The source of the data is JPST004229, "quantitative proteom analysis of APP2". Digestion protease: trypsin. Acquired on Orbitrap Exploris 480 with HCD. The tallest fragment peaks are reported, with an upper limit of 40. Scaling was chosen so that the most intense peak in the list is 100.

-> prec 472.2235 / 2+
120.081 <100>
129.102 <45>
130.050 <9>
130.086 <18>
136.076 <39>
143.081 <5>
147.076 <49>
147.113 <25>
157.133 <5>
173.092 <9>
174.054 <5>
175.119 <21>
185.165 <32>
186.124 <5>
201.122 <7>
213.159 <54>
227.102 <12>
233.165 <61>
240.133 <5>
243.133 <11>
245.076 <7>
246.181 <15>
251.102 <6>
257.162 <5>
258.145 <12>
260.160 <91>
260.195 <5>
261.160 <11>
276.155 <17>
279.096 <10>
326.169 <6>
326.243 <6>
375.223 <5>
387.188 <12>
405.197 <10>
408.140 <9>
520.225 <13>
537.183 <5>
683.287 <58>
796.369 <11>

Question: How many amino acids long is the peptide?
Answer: 7 amino acid residues.

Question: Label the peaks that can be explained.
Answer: 147.113 = y1 +K | 276.155 = y2 +E | 405.197 = y3 +E | 520.225 = y4 +D | 683.287 = y5 +Y | 796.369 = y6 +I | 261.160 = b2 +FI | 129.102 = y1-H2O | 130.086 = y1-NH3 | 258.145 = y2-H2O | 387.188 = y3-H2O | 233.165 = a2 | 245.076 = DE internal | 251.102 = YD-CO internal | 279.096 = YD internal | 408.140 = YDE internal | 537.183 = YDEE internal | 120.081 = imm. F | 136.076 = imm. Y

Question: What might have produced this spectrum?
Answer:
#1 FIYDEEK | secure

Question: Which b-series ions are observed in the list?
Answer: b2.

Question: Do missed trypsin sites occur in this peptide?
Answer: None were missed.

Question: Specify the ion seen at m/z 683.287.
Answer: You are looking at y5 at m/z 683.287, which corresponds to the last 5 residues (YDEEK), charge 1+.

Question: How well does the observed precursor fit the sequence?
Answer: The expected m/z is 472.2240, making the error -1.1 ppm.